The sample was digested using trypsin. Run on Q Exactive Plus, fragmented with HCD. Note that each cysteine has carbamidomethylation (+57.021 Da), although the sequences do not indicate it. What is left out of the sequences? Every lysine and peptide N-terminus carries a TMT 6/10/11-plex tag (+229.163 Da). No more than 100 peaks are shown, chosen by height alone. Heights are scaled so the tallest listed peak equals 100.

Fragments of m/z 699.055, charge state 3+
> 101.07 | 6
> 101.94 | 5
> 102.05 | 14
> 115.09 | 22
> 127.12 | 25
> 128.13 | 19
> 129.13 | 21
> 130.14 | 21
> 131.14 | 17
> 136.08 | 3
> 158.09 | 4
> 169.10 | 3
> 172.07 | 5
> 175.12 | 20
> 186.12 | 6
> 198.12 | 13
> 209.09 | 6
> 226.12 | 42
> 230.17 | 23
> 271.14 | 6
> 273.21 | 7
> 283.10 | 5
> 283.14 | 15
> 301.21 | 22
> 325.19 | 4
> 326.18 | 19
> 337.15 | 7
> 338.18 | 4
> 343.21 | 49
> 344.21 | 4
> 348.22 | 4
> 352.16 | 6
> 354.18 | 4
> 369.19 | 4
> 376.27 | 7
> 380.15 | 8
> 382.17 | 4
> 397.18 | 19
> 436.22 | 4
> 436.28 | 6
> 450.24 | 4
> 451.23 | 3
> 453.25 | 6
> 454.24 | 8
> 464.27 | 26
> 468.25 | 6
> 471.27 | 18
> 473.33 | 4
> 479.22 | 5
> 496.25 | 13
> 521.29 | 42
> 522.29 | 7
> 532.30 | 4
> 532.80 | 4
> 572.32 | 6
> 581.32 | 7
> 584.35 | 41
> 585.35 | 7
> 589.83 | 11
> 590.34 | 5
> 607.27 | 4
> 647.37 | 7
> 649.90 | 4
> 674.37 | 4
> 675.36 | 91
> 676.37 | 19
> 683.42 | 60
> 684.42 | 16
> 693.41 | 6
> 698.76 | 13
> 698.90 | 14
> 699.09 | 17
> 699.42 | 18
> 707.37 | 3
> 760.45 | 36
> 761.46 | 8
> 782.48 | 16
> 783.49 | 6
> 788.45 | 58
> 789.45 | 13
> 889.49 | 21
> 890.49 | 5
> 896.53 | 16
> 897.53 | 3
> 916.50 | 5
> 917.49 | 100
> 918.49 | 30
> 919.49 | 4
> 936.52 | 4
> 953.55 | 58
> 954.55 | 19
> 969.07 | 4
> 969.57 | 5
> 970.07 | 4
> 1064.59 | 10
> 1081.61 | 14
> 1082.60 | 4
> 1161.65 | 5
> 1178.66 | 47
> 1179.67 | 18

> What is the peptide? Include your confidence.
{"AYGPGLEPQGNVVLQPAR": "99%"}

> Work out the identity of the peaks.
- imm. Q, 101.07
- imm. E, 102.05
- reporter ion, 127.12
- reporter ion, 128.13
- reporter ion, 129.13
- reporter ion, 130.14
- reporter ion, 131.14
- imm. Y, 136.08
- y1-NH3+, 158.09
- internal PA, 169.10
- internal GN, 172.07
- y1+, 175.12
- internal PQ-CO, 198.12
- internal PQ, 226.12
- tag ion, 230.17
- internal GNV, 271.14
- a1+, 273.21
- internal PQG, 283.14
- b1+, 301.21
- y3-NH3+, 326.18
- y3+, 343.21
- y3+ iso1, 344.21
- internal PQGN, 397.18
- a2+, 436.28
- y4-H2O+, 453.25
- y4-NH3+, 454.24
- b2+, 464.27
- y4+, 471.27
- internal PQGNV, 496.25
- b3+, 521.29
- b3+ iso1, 522.29
- y11-NH3++, 581.32
- y5+, 584.35
- y5+ iso1, 585.35
- y11++, 589.83
- y11++ iso1, 590.34
- a5+, 647.37
- b5+, 675.36
- b5+ iso1, 676.37
- y6+, 683.42
- y6+ iso1, 684.42
- a6+, 760.45
- a6+ iso1, 761.46
- y7+, 782.48
- y7+ iso1, 783.49
- b6+, 788.45
- b6+ iso1, 789.45
- a7+, 889.49
- a7+ iso1, 890.49
- y8+, 896.53
- y8+ iso1, 897.53
- b7+, 917.49
- b7+ iso1, 918.49
- b7+ iso2, 919.49
- y9-NH3+, 936.52
- y9+, 953.55
- y9+ iso1, 954.55
- y10-NH3+, 1064.59
- y10+, 1081.61
- y10+ iso1, 1082.60
- y11+, 1178.66
- y11+ iso1, 1179.67